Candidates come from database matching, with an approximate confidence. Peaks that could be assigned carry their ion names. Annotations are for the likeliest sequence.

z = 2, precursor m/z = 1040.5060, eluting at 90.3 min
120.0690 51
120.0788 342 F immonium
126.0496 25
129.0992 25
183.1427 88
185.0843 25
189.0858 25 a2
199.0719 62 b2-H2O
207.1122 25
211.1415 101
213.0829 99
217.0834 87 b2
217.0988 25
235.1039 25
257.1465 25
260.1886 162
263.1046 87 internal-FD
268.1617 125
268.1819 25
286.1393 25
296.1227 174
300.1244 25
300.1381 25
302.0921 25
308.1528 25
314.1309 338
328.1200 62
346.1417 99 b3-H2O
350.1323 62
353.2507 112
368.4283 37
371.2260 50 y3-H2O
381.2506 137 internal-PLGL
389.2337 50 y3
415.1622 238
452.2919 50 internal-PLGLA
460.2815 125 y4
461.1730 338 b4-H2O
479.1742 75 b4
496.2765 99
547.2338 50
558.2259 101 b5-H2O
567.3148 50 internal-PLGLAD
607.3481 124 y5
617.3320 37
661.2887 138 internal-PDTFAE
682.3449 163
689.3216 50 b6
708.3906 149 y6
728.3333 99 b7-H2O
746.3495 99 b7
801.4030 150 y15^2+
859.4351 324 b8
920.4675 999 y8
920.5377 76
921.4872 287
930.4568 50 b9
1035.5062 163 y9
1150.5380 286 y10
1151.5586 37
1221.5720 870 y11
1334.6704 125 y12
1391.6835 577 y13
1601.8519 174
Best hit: ESFDPLGLADDPDTFAELK (0.99)
Theoretical neutral mass: 2078.9684 Da | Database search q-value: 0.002 | Measured neutral mass: 2078.997 Da | Cleavage: one end was not made by the enzyme

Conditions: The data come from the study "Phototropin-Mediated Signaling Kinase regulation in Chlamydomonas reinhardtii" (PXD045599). In terms of species, the sample is from Chlamydomonas reinhardtii. The digest was prepared with trypsin. Instrument used: TripleTOF 5600.